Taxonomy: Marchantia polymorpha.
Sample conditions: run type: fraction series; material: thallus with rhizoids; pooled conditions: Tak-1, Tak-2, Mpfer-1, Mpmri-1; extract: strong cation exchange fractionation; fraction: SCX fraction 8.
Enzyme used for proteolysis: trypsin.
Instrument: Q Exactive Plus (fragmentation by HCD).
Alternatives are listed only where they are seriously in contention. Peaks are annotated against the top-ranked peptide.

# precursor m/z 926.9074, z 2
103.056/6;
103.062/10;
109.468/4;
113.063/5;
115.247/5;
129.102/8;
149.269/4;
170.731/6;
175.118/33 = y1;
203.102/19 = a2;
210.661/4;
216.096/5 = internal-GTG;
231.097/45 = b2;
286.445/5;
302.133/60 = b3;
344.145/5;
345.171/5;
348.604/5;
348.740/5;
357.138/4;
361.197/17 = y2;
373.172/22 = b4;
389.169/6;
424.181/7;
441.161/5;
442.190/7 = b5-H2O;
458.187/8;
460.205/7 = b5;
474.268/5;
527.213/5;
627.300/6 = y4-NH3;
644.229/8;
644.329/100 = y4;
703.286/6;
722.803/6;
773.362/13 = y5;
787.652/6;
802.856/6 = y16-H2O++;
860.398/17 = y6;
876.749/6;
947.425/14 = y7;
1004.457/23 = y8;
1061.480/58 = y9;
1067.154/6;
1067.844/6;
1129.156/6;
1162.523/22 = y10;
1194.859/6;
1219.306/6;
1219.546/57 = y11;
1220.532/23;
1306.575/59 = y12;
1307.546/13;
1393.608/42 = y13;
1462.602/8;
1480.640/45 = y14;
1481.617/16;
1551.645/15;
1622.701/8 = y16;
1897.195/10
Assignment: TEAASSSGTGGSSEPWWR (prob. 99%)
PTMs: none
Chemical formula: C78H113N23O30
Precursor error: -1.1 ppm
Explained intensity: 72%
Cleavages seen: 15 of 17
Neutral mass: 1851.800 Da
Residues the ladder does not order: T1-E2, P15-W16